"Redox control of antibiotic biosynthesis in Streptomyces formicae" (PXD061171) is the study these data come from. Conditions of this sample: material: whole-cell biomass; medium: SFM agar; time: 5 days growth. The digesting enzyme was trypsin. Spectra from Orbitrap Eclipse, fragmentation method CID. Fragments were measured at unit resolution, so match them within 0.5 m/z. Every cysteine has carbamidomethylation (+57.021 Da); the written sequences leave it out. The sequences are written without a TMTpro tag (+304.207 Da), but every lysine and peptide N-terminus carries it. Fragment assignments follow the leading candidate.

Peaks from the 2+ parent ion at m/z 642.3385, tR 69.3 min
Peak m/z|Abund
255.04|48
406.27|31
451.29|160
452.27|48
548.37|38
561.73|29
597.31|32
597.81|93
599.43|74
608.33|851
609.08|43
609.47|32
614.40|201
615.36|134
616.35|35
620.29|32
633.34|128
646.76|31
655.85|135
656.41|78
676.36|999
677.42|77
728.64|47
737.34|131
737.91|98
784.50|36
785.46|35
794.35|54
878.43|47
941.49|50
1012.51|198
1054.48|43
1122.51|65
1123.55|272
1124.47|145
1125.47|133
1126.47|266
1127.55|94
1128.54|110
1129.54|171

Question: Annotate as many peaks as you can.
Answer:
  676.36 y5
  878.43 y7 +SD
  406.27 b1 +T
  608.33 b3 +SD
  794.35 b4 +W
  941.49 b5 +F
  1012.51 b6 +A
  633.34 precursor-H2O(2+)
  677.42 y5 13C

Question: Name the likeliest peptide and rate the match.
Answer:
1. TSDWFAPR	almost certain, 99%

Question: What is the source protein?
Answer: Peptidoglycan binding domain-containing protein (J4032_05995, A0ABY3WK40), residues 167 to 174; it is shared, with other genes numbering 1.

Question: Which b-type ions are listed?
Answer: b1, b3, b4, b5 and b6.

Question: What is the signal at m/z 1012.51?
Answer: m/z 1012.51 is due to b6, that is, the first 6 residues (TSDWFA), charge 1+.

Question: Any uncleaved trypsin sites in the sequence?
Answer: Missed cleavages: none.